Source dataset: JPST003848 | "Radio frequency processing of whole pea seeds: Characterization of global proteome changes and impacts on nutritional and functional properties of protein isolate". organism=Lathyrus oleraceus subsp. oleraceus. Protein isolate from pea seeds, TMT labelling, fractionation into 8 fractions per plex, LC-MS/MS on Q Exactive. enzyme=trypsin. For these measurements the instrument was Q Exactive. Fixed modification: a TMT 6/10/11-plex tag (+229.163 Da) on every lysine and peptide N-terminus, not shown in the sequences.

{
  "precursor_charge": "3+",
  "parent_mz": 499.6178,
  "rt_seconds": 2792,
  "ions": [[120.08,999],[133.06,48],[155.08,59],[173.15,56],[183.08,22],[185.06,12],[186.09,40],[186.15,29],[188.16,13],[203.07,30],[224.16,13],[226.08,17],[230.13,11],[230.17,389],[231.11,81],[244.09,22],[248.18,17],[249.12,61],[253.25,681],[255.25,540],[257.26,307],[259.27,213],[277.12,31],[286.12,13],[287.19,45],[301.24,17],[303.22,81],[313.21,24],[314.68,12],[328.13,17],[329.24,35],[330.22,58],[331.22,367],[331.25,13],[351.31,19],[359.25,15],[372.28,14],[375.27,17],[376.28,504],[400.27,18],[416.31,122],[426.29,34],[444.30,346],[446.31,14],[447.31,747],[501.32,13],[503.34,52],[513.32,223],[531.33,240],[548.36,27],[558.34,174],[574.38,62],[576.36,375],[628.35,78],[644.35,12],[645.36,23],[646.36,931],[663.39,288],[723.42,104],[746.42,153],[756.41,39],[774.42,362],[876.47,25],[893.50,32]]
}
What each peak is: y1 at 376.28, y2 at 447.31, y2++ at 224.16, y3 at 576.36, y4 at 723.42, b1 at 331.22, b2 at 444.30, b3 at 531.33, b4 at 646.36, b5 at 774.42, y1-NH3 at 359.25, y3-H2O at 558.34, b2-H2O at 426.29, b3-H2O at 513.32, b4-H2O at 628.35, b5-H2O at 756.41, a1 at 303.22, a2 at 416.31, a3 at 503.34, a5 at 746.42, int SD-H2O at 185.06, int SD at 203.07, int DQ at 244.09, int FE-CO at 249.12, int FE at 277.12, imm. F at 120.08, intact tag at 230.17
Rank 1: TLSDQFEAK - high, 99%
Mods: only the fixed ones
Calculated mass: 1495.8288 Da
Error: +1.8 ppm
Share of listed intensity explained: 69%
Measured neutral mass: 1495.832 Da
Residues the ladder does not order: none